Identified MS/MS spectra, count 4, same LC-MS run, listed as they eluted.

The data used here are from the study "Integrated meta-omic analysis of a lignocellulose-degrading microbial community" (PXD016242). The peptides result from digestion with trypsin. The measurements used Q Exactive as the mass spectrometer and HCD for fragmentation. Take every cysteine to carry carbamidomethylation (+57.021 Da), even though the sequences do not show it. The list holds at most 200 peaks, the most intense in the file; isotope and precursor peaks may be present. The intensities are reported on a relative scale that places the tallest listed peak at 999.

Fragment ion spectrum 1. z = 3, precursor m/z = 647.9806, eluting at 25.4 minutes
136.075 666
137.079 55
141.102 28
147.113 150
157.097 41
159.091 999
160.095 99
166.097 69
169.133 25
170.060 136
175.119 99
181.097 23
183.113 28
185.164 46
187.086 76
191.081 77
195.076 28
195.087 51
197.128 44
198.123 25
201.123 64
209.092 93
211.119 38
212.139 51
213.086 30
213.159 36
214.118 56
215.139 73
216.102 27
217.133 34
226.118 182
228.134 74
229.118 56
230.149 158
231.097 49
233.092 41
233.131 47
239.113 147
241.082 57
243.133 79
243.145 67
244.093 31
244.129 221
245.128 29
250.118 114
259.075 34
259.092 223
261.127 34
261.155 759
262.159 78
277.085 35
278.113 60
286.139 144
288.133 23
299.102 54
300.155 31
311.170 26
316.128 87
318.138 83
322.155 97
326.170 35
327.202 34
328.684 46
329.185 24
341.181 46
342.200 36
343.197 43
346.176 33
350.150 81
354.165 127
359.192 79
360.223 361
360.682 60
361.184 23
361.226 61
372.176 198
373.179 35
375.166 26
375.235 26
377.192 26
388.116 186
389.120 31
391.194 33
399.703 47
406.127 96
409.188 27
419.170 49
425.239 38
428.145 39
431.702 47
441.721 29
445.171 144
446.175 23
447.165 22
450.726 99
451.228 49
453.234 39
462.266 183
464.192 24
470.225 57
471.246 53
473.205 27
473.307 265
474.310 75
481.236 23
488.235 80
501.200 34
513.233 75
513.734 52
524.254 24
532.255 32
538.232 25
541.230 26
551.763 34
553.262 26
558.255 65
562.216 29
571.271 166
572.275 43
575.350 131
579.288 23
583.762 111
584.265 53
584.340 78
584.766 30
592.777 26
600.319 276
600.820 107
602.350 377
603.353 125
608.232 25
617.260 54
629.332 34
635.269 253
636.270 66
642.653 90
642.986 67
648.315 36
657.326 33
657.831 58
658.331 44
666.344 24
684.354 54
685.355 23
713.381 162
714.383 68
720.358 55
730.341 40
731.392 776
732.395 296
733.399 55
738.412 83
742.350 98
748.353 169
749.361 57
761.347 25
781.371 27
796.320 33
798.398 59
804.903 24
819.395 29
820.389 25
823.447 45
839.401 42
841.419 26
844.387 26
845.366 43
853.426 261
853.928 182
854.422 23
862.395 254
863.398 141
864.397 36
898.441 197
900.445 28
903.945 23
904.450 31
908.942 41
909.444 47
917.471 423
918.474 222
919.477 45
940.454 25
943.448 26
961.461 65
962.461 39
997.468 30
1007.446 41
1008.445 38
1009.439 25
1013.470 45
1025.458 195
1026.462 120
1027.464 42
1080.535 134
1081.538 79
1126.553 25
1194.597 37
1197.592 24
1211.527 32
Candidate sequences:
1. TKEEM[Oxidation]INYWEELVNK - 99%
Calculated mass: 1940.9190 Da; Precursor mass error: +0.5 ppm; Backbone bonds with an ion: 13 of 14; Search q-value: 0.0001; Observed mass: 1940.920 Da
What each peak is:
* 136.075 = immonium Y
* 137.079 = immonium Y+i
* 147.113 = y1
* 159.091 = immonium W
* 160.095 = immonium W+i
* 185.164 = int. LV-CO
* 212.139 = b2-H2O
* 213.159 = int. LV
* 214.118 = int. VN
* 215.139 = int. EL-CO
* 228.134 = int. IN
* 230.149 = b2
* 231.097 = int. EE-CO
* 233.131 = int. M[Oxidation]I-CO
* 241.082 = int. EE-H2O
* 243.133 = int. EL
* 243.145 = y2-H2O
* 244.129 = y2-NH3
* 250.118 = int. NY-CO
* 259.075 = int. EM[Oxidation]-H2O
* 259.092 = int. EE
* 261.127 = int. M[Oxidation]I
* 261.155 = y2
* 262.159 = y2+i
* 277.085 = int. EM[Oxidation]
* 278.113 = int. NY
* 288.133 = int. WE-CO
* 316.128 = int. WE
* 318.138 = b5^2
* 322.155 = int. YW-CO
* 327.202 = int. LVN
* 341.181 = b3-H2O
* 342.200 = int. ELV
* 343.197 = y3-NH3
* 350.150 = int. YW
* 354.165 = int. EEL-H2O
* 359.192 = b3
* 360.223 = y3
* 361.226 = y3+i
* 372.176 = int. EEL
* 373.179 = int. EEL+i
* 375.166 = int. M[Oxidation]IN
* 388.116 = int. EEM[Oxidation]-H2O
* 389.120 = int. EEM[Oxidation]-H2O+i
* 391.194 = int. INY
* 406.127 = int. EEM[Oxidation]
* 431.702 = b7^2
* 445.171 = int. WEE
* 446.175 = int. WEE+i
* 450.726 = y7-NH3^2
* 451.228 = y7-NH3^2+i
* 464.192 = int. NYW
* 470.225 = b4-H2O
* 471.246 = int. EELV
* 473.307 = y4
* 474.310 = y4+i
* 488.235 = b4
* 513.233 = b8^2
* 513.734 = b8^2+i
* 532.255 = y8-NH3^2
* 538.232 = int. M[Oxidation]INY
* 558.255 = int. WEEL
* 571.271 = b5-CH4SO
* 572.275 = b5-CH4SO+i
* 584.340 = y5-H2O
* 602.350 = y5
* 603.353 = y5+i
* 608.232 = int. YWEE
* 617.260 = b5-H2O
* 635.269 = b5
* 636.270 = b5+i
* 684.354 = b6-CH4SO
* 685.355 = b6-CH4SO+i
* 713.381 = y6-H2O
* 714.383 = y6-H2O+i
* 720.358 = a6
* 730.341 = b6-H2O
* 731.392 = y6
* 732.395 = y6+i
* 733.399 = y6+2i
* 748.353 = b6
* 749.361 = b6+i
* 798.398 = b7-CH4SO
* 844.387 = b7-H2O
* 845.366 = b7-NH3
* 862.395 = b7
* 863.398 = b7+i
* 864.397 = b7+2i
* 900.445 = y7-NH3
* 917.471 = y7
* 918.474 = y7+i
* 919.477 = y7+2i
* 961.461 = b8-CH4SO
* 962.461 = b8-CH4SO+i
* 997.468 = a8
* 1007.446 = b8-H2O
* 1008.445 = b8-H2O+i
* 1025.458 = b8
* 1026.462 = b8+i
* 1027.464 = b8+2i
* 1080.535 = y8
* 1081.538 = y8+i
* 1211.527 = b9

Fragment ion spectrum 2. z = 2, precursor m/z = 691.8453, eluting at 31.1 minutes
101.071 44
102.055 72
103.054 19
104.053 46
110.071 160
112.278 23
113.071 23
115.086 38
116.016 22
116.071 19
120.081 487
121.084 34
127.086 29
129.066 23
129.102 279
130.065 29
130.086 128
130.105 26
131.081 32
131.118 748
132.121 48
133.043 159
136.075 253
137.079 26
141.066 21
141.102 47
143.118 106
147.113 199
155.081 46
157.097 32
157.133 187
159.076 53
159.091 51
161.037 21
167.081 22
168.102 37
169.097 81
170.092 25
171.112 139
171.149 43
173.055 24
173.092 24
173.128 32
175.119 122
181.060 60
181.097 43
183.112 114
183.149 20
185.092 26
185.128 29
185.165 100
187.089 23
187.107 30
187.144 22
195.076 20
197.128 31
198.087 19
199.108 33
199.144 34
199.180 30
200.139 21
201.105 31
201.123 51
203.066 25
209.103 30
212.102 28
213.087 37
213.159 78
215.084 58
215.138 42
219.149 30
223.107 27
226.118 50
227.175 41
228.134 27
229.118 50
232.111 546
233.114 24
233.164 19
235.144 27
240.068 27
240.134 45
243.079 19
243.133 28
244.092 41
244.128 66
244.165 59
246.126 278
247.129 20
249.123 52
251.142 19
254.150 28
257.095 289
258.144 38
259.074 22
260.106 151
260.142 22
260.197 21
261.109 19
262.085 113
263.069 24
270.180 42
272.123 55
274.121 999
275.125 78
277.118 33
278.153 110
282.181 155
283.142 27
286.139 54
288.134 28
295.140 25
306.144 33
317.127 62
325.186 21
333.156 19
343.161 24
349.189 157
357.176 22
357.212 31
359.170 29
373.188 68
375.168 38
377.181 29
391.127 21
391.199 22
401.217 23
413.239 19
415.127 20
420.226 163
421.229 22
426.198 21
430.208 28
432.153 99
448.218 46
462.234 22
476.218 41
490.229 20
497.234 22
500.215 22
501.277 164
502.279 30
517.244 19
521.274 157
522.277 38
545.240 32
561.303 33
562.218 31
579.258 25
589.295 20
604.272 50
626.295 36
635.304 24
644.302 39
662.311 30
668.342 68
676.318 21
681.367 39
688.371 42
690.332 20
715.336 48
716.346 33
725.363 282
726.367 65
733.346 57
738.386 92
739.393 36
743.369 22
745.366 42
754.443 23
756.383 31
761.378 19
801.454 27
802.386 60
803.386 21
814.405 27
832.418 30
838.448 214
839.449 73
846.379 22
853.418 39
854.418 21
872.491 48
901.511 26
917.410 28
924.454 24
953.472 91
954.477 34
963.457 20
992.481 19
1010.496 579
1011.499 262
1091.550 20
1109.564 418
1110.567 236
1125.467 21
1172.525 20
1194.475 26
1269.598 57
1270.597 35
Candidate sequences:
1. ICVGDLGFTAAMK - 99%
Calculated mass: 1381.6734 Da; Precursor mass error: +1.9 ppm; Backbone bonds with an ion: 12 of 12; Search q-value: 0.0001; Observed mass: 1381.676 Da
What each peak is:
* 104.053 = immonium M
* 120.081 = immonium F
* 121.084 = immonium F+i
* 129.102 = y1-H2O
* 130.086 = y1-NH3
* 130.105 = y1-H2O+i
* 133.043 = immonium C(cam)
* 143.118 = int. LG-CO
* 147.113 = y1
* 155.081 = int. TA-H2O
* 157.097 = int. VG
* 171.112 = int. LG
* 173.055 = int. GD
* 173.092 = int. TA
* 201.123 = int. DL-CO
* 226.118 = int. TAA-H2O
* 229.118 = int. DL
* 232.111 = int. CV-CO
* 233.114 = int. CV-CO+i
* 244.128 = int. TAA
* 246.126 = a2
* 247.129 = a2+i
* 249.123 = int. FT
* 260.106 = int. CV
* 260.142 = y2-H2O
* 261.109 = int. CV+i
* 272.123 = int. VGD
* 274.121 = b2
* 275.125 = b2+i
* 278.153 = y2
* 286.139 = int. GDL
* 288.134 = int. GFT-H2O
* 306.144 = int. GFT
* 317.127 = int. CVG
* 343.161 = int. GDLG
* 349.189 = y3
* 373.188 = b3
* 375.168 = int. TAAM
* 377.181 = int. GFTA
* 391.199 = int. FTAA
* 420.226 = y4
* 421.229 = y4+i
* 430.208 = b4
* 432.153 = int. CVGD
* 497.234 = y10-NH3^2
* 517.244 = a5
* 521.274 = y5
* 522.277 = y5+i
* 545.240 = b5
* 626.295 = y12-H2O^2
* 635.304 = y12^2
* 668.342 = y6
* 715.336 = b7
* 725.363 = y7
* 726.367 = y7+i
* 838.448 = y8
* 839.449 = y8+i
* 953.472 = y9
* 954.477 = y9+i
* 963.457 = b9
* 992.481 = y10-H2O
* 1010.496 = y10
* 1011.499 = y10+i
* 1091.550 = y11-H2O
* 1109.564 = y11
* 1110.567 = y11+i
* 1269.598 = y12
* 1270.597 = y12+i

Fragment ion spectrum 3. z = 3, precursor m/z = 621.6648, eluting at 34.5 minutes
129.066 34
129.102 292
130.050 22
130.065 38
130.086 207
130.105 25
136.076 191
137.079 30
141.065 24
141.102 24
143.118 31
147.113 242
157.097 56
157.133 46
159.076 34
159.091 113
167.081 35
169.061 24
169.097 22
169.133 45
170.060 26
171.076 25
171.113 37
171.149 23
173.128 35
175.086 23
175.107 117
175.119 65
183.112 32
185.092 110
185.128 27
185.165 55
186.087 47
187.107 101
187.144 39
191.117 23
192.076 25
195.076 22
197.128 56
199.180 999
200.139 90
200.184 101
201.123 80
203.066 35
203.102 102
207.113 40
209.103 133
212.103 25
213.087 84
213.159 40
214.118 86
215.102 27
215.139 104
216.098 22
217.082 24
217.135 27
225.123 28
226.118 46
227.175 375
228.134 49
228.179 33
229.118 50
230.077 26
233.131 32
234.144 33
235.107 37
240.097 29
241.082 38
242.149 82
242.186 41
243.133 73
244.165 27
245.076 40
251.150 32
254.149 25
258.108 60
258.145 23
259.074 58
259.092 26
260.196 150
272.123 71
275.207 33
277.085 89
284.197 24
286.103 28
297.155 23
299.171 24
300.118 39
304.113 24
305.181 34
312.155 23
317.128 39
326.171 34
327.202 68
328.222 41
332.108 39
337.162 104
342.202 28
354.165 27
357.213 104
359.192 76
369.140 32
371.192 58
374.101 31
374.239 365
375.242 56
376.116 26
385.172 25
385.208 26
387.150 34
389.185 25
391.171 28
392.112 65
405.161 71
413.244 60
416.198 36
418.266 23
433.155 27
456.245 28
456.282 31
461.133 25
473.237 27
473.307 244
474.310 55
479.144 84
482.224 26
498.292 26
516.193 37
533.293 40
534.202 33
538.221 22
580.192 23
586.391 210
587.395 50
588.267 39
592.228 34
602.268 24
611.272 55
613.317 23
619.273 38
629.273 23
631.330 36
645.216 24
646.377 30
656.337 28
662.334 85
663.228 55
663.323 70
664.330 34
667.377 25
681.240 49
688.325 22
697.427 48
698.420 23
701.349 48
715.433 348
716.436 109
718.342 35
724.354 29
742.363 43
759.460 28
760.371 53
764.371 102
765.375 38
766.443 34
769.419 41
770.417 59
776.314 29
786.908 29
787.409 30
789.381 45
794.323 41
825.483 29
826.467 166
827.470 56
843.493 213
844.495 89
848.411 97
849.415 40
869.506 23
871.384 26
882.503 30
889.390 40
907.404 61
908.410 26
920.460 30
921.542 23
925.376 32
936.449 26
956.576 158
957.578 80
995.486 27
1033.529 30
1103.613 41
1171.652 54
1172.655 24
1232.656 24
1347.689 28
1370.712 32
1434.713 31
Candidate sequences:
1. IITTSDEM[Oxidation]LQELVNLK - 95%
Calculated mass: 1861.9707 Da; Precursor mass error: +1.0 ppm; Backbone bonds with an ion: 14 of 15; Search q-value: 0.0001; Observed mass: 1861.973 Da
What each peak is:
* 129.102 = y1-H2O
* 130.086 = y1-NH3
* 147.113 = y1
* 175.107 = int. TT-CO
* 185.092 = int. TT-H2O
* 185.165 = int. LV-CO
* 187.144 = int. IT-CO
* 197.128 = int. IT-H2O
* 199.180 = a2
* 200.139 = int. NL-CO
* 200.184 = a2+i
* 203.066 = int. SD
* 203.102 = int. TT
* 213.159 = int. LV
* 214.118 = int. VN
* 215.139 = int. IT
* 217.082 = int. DE-CO
* 225.123 = int. EL-H2O
* 227.175 = b2
* 228.134 = int. NL
* 228.179 = b2+i
* 240.097 = int. QE-H2O
* 242.149 = int. LQ
* 242.186 = y2-H2O
* 243.133 = int. EL
* 245.076 = int. DE
* 258.108 = int. QE
* 259.074 = int. EM[Oxidation]-H2O
* 260.196 = y2
* 277.085 = int. EM[Oxidation]
* 286.103 = int. TSD-H2O
* 304.113 = int. TSD
* 327.202 = int. LVN
* 328.222 = b3
* 332.108 = int. SDE
* 342.202 = int. ELV
* 357.213 = y3-NH3
* 371.192 = int. LQE
* 374.101 = int. DEM[Oxidation]-H2O
* 374.239 = y3
* 375.242 = y3+i
* 389.185 = int. M[Oxidation]LQ
* 392.112 = int. DEM[Oxidation]
* 405.161 = int. TTSD
* 413.244 = y7-H2O^2
* 433.155 = int. TSDE
* 456.245 = int. ELVN
* 456.282 = y4-NH3
* 473.307 = y4
* 474.310 = y4+i
* 479.144 = int. SDEM[Oxidation]
* 498.292 = b5-H2O
* 586.391 = y5
* 587.395 = y5+i
* 613.317 = b6-H2O
* 631.330 = b6
* 697.427 = y6-H2O
* 715.433 = y6
* 716.436 = y6+i
* 742.363 = b7-H2O
* 760.371 = b7
* 825.483 = y7-H2O
* 826.467 = y7-NH3
* 827.470 = y7-NH3+i
* 843.493 = y7
* 844.495 = y7+i
* 889.390 = b8-H2O
* 907.404 = b8
* 908.410 = b8+i
* 956.576 = y8
* 957.578 = y8+i
* 1103.613 = y9
* 1232.656 = y10
* 1347.689 = y11
* 1370.712 = y12-CH4SO
* 1434.713 = y12

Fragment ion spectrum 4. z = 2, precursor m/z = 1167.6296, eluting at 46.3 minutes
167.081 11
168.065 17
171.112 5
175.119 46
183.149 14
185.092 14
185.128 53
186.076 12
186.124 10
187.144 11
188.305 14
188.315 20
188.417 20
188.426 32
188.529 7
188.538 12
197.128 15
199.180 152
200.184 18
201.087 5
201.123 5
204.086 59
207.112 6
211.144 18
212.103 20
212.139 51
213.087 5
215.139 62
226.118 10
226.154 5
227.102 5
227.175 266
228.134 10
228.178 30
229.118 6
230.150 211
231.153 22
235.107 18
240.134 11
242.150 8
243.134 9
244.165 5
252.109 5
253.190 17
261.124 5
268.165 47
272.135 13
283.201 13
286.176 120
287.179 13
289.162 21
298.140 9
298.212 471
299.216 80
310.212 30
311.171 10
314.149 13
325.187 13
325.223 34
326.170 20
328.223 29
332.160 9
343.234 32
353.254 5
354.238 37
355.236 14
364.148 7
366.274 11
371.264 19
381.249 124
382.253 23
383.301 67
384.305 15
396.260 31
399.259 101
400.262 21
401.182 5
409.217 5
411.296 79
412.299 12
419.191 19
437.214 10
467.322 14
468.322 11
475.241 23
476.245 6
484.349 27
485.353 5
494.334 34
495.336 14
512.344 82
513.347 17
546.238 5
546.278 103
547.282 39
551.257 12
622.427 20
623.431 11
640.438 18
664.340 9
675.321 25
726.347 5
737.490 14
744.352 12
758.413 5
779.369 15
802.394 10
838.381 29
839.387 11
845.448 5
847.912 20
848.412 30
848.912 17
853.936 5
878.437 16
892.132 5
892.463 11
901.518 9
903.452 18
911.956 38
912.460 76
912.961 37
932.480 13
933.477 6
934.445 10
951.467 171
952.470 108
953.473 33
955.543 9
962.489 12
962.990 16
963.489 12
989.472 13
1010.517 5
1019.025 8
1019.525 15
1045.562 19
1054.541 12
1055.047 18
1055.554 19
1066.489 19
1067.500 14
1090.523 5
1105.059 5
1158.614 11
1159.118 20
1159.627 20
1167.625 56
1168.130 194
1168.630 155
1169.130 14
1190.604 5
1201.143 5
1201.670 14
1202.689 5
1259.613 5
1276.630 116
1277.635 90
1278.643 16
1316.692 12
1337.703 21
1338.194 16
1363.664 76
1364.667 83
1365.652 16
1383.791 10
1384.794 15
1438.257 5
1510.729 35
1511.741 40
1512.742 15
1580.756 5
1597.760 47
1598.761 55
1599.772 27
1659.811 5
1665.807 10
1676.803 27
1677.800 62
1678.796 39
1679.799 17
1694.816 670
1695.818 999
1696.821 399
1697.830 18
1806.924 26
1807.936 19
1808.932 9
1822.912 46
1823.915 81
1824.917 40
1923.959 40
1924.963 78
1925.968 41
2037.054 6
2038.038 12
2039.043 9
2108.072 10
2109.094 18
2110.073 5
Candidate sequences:
1. LIALTKPSFSPLDLYEAWNR - 99%
Calculated mass: 2333.2420 Da; Precursor mass error: +1.1 ppm; Backbone bonds with an ion: 17 of 19; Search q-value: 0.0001; Observed mass: 2333.245 Da
What each peak is:
* 167.081 = int. PS-H2O
* 175.119 = y1
* 183.149 = int. PL-CO
* 185.092 = int. PS
* 185.128 = int. IA
* 187.144 = int. LT-CO
* 197.128 = int. LT-H2O
* 199.180 = a2
* 200.184 = a2+i
* 201.087 = int. EA
* 201.123 = int. LD-CO
* 207.112 = int. SF-CO
* 211.144 = int. PL
* 212.139 = int. TK-H2O
* 215.139 = int. LT
* 226.154 = int. KP
* 227.175 = b2
* 228.178 = b2+i
* 229.118 = int. LD
* 230.150 = int. TK
* 231.153 = int. TK+i
* 235.107 = int. SF
* 268.165 = int. ALT-H2O
* 272.135 = y2-NH3
* 286.176 = int. ALT
* 287.179 = int. ALT+i
* 289.162 = y2
* 298.212 = b3
* 299.216 = b3+i
* 314.149 = int. PSF-H2O
* 325.223 = int. LTK-H2O
* 326.170 = int. PLD
* 332.160 = int. PSF
* 343.234 = int. LTK
* 364.148 = int. YEA
* 383.301 = a4
* 384.305 = a4+i
* 399.259 = int. IALT
* 400.262 = int. IALT+i
* 411.296 = b4
* 412.299 = b4+i
* 419.191 = int. PSFS
* 475.241 = y3
* 476.245 = y3+i
* 484.349 = a5
* 485.353 = a5+i
* 494.334 = b5-H2O
* 495.336 = b5-H2O+i
* 512.344 = b5
* 513.347 = b5+i
* 546.278 = y4
* 547.282 = y4+i
* 622.427 = b6-H2O
* 623.431 = b6-H2O+i
* 640.438 = b6
* 675.321 = y5
* 737.490 = b7
* 838.381 = y6
* 839.387 = y6+i
* 847.912 = y14^2
* 848.412 = y14^2+i
* 848.912 = y14^2+2i
* 903.452 = y15-NH3^2
* 911.956 = y15^2
* 912.460 = y15^2+i
* 912.961 = y15^2+2i
* 934.445 = y7-NH3
* 951.467 = y7
* 952.470 = y7+i
* 953.473 = y7+2i
* 962.489 = y16^2
* 962.990 = y16^2+i
* 963.489 = y16^2+2i
* 1010.517 = y17-NH3^2
* 1019.025 = y17^2
* 1019.525 = y17^2+i
* 1054.541 = y18^2
* 1055.047 = y18^2+i
* 1055.554 = y18^2+2i
* 1066.489 = y8
* 1067.500 = y8+i
* 1158.614 = precursor-H2O^2
* 1159.118 = precursor-NH3^2
* 1159.627 = precursor-NH3^2+i
* 1167.625 = precursor^2
* 1259.613 = y10-NH3
* 1276.630 = y10
* 1277.635 = y10+i
* 1278.643 = y10+2i
* 1363.664 = y11
* 1364.667 = y11+i
* 1383.791 = b13
* 1384.794 = b13+i
* 1510.729 = y12
* 1511.741 = y12+i
* 1512.742 = y12+2i
* 1597.760 = y13
* 1598.761 = y13+i
* 1599.772 = y13+2i
* 1676.803 = y14-H2O
* 1677.800 = y14-NH3
* 1678.796 = y14-NH3+i
* 1679.799 = y14-NH3+2i
* 1694.816 = y14
* 1695.818 = y14+i
* 1696.821 = y14+2i
* 1697.830 = y14+3i
* 1822.912 = y15
* 1823.915 = y15+i
* 1824.917 = y15+2i
* 1923.959 = y16
* 1924.963 = y16+i
* 1925.968 = y16+2i
* 2037.054 = y17
* 2108.072 = y18